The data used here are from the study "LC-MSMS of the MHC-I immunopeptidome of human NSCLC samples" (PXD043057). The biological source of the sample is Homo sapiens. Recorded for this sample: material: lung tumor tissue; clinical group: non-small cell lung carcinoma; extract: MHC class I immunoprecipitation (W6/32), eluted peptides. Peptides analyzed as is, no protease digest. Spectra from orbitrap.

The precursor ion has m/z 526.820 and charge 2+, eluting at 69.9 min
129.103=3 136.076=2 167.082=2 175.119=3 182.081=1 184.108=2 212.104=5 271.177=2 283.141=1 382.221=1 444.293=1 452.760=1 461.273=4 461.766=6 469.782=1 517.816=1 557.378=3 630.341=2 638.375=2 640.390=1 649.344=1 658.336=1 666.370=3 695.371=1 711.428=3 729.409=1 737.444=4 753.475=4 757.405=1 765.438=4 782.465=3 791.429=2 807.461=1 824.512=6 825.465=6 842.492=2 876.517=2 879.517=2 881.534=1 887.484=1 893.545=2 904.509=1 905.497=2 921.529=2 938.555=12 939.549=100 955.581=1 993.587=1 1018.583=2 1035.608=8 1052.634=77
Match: PNAGRGLVRL (near certain)
PTMs: none; Intensity explained: 45%; Backbone bonds with an ion: 7 of 9; Source protein: DNA repair nuclease/redox regulator APEX1 (APEX1, P27695); Protein positions: 173-182; Order taken from the database: G4-R5, G6-L7
Peak labels: a2+ (184.108); b2+ (212.104); y2-NH3+ (271.177); b3+ (283.141); b9-NH3++ (452.760); b9++ (461.273); y9-NH3++ (469.782); prec-H2O++ (517.816); y5+ (557.378); a7+ (638.375); b7-NH3+ (649.344); b7+ (666.370); a8+ (737.444); y7-NH3+ (753.475); b8+ (765.438); y8-NH3+ (824.512); b9-NH3+ (904.509); y9-NH3+ (938.555); y9+ (955.581); prec+ (1052.634)